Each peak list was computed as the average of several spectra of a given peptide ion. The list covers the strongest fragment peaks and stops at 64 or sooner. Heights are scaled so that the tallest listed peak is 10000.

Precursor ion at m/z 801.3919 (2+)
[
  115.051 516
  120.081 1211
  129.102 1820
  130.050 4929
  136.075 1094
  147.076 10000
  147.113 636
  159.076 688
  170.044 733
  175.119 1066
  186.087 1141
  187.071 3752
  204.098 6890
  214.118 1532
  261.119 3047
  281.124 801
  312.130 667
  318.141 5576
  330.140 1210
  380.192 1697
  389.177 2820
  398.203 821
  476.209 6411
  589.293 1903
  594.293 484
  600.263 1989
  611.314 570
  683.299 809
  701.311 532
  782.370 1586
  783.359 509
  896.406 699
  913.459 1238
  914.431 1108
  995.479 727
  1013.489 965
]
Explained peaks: 115.051 is internal-GG | 130.050 is y1-NH3 | 147.076 is y1 | 159.076 is internal-SA | 186.087 is y2-H2O | 187.071 is y2-NH3 | 204.098 is y2 | 214.118 is b2 | 261.119 is y3 | 318.141 is y4 | 389.177 is y5 | 398.203 is internal-PGGSV | 476.209 is y6 | 589.293 is y7 | 594.293 is b7-NH3 | 611.314 is b7 | 896.406 is b10-H2O | 995.479 is b11-H2O | 1013.489 is b11
Leading candidate: VNPGGSVSDTVISAGGGQ [firm]
Matched intensity: 74%
Cleavages seen: 9 of 17
Organism: Escherichia coli
Residues the ladder does not order: V1-N2, P3-V7, S8-V11

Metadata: The sample was obtained from Escherichia coli. Fragmentation by HCD.